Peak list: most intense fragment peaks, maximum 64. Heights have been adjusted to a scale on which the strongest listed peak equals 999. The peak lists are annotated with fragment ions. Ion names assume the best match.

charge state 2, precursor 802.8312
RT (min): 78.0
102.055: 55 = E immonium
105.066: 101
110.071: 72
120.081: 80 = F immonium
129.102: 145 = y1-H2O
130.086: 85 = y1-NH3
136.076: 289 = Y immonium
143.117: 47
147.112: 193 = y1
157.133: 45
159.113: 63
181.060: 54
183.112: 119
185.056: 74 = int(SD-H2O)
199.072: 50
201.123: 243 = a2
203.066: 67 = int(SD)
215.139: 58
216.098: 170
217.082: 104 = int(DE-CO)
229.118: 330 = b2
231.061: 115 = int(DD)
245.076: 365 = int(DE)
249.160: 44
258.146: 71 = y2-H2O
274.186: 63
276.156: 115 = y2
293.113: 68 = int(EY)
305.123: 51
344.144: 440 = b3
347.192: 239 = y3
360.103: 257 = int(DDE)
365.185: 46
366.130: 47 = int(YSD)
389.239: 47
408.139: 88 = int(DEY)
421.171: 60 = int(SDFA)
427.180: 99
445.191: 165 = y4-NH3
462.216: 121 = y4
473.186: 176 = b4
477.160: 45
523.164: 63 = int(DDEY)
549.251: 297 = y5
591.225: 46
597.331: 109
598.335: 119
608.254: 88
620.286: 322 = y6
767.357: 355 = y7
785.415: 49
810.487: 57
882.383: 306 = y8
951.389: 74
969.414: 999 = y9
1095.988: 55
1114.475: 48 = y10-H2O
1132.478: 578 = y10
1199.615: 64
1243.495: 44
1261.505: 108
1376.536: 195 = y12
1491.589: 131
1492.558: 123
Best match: LDDEYSDFASDAEK [99%]
Modified residues: none
Elemental formula: C68H97N15O30
Mass error: -2.9 ppm
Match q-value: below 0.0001
Measured neutral mass: 1603.648 Da
Residues whose order the peaks leave open: L1-D2

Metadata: The protease used was trypsin. Fragmentation technique: HCD.